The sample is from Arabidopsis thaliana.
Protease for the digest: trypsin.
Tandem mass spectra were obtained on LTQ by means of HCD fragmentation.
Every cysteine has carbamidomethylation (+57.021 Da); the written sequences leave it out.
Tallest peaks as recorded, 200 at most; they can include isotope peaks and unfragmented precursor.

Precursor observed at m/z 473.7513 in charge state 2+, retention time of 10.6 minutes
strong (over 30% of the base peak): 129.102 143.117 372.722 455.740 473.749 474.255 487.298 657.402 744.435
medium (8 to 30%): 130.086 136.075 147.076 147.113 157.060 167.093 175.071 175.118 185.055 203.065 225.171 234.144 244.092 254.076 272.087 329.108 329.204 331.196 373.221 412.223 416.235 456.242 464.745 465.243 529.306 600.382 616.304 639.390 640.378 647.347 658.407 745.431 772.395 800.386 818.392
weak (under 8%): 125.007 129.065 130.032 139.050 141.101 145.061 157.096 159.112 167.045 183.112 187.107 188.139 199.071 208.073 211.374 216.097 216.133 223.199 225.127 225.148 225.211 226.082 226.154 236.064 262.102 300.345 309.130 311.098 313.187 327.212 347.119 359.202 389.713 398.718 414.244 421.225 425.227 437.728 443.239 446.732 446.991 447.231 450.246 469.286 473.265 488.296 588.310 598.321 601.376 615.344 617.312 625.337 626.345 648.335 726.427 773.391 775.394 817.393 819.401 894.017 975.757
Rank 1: [Formyl]-SSSGLRPSK
Certainty: probable
Modified residues: formylation on the N-terminus
Molecular formula: C38H67N13O15
Theoretical neutral mass: 945.4880 Da
Mass error: +0.1 ppm
Cleavages seen: 8 of 8
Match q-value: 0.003
Measured neutral mass: 945.488 Da
Order taken from the database: none
Peak assignments:
y1-H2O: 129.102
y1-NH3: 130.086
internal-SG: 145.061
y1: 147.113
a2: 175.071
b2-H2O: 185.055
b2: 203.065
y2-H2O: 216.133
y2: 234.144
a3: 262.102
b3-H2O: 272.087
y3-H2O: 313.187
internal-GLR: 327.212
b4-H2O: 329.108
y6^2: 329.204
y3: 331.196
b4: 347.119
y7^2: 372.722
y7^2 iso1: 373.221
internal-SGLR: 414.244
y8^2: 416.235
p-H2O^2: 464.745
p-H2O^2 iso1: 465.243
y4-H2O: 469.286
p^2: 473.749
p^2 iso1: 474.255
y4: 487.298
a6: 588.310
y5: 600.382
b6: 616.304
b6 iso1: 617.312
y6-H2O: 639.390
y6-NH3: 640.378
y6: 657.402
y6 iso1: 658.407
y7-H2O: 726.427
y7: 744.435
a8: 772.395
b8: 800.386